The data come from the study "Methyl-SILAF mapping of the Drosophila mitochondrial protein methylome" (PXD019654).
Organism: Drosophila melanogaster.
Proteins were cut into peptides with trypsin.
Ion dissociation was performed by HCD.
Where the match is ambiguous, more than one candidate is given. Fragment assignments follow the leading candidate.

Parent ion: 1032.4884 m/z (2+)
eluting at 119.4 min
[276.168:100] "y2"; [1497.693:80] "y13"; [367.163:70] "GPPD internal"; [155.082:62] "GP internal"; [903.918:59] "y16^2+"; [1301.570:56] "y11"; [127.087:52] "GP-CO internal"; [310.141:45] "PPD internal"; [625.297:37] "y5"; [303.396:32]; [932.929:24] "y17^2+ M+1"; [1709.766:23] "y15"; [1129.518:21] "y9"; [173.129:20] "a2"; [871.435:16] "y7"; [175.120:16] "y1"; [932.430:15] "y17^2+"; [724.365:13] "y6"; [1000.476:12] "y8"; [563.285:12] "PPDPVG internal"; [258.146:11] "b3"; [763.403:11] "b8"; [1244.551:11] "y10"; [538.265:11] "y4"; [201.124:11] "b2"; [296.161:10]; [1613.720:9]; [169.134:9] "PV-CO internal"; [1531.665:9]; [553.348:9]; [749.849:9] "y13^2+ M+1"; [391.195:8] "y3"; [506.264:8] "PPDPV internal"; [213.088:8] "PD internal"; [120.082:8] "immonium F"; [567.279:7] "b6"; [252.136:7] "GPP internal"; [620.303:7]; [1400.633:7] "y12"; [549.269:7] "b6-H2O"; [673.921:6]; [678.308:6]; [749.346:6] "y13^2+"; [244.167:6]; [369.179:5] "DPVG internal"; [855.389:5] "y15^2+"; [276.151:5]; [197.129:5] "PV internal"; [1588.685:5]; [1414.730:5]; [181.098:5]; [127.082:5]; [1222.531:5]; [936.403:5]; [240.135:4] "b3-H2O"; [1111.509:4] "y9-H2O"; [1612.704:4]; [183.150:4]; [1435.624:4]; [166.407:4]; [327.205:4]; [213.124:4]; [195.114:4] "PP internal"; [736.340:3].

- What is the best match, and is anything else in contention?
  SIGPPDPVGDEEFVSFDTR (prob. 0.99)

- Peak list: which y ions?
  y1, y2, y3, y4, y5, y6, y7, y8, y9, y10, y11, y12, y13, y15, y16 and y17.

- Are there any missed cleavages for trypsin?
  None.

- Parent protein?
  Small ribosomal subunit protein uS5m (mRpS5, Q8SYP9), residues 156 to 174.